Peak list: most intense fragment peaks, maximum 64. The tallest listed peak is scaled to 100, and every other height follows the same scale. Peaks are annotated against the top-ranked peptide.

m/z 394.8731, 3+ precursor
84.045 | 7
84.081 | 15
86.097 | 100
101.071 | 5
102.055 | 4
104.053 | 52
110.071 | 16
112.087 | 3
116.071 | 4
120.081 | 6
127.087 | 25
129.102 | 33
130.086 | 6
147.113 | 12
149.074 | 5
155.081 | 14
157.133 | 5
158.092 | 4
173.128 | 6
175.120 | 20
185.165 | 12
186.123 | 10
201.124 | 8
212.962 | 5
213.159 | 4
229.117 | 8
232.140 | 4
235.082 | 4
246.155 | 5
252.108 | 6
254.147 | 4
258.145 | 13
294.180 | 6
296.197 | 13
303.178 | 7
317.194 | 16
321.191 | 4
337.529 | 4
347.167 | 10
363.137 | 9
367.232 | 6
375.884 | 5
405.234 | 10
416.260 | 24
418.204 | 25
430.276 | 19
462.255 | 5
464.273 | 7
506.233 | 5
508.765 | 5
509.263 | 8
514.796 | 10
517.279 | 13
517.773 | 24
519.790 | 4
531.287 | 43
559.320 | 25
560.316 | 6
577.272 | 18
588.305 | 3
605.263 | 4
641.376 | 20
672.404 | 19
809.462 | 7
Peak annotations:
175.120: y1 +R
246.155: y2 +A
317.194: y3 +A
430.276: y4 +L
559.320: y5 +E
672.404: y6 +L
809.462: y7 +H
405.234: y7^2
462.255: y8^2 +N
158.092: y1-NH3
517.279: y9-H2O^2
517.773: y9-NH3^2
252.108: int(NH)
84.045: imm. E-H2O
86.097: imm. L/I
101.071: imm. Q
102.055: imm. E
104.053: imm. M
110.071: imm. H
112.087: imm. R-NH3
Likeliest peptide: MQNHLELAAR
Probability correct: 0.99
Alternative assignments: none in contention
Modified residues: none; Chemical formula: C49H83N17O15S; Calculated mass: 1181.5975 Da; Error: -0.0 ppm; Intensity explained: 45%; Bond coverage: 8 of 9; Source protein: Mitochondrial inner membrane protein OXA1L (OXA1L, Q3SYV3); Location: 385-394; Species: Bos taurus; Precursor neutral mass: 1181.597 Da; Residues the ladder does not order: M1-Q2
Probably co-isolated: SGLLAGDR, charge 2, m/z 394.72; its peaks: b3 258.145, y3 347.167, y4 418.204, y5 531.287

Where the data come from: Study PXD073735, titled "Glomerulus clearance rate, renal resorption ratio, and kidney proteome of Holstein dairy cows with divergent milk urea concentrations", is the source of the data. The sample is from Bos taurus. Experimental condition: strain: German Holstein; material: kidney cortex and medulla; medium: total mixed ration, 15% crude protein. Digestion: trypsin. MS used: Q Exactive HF.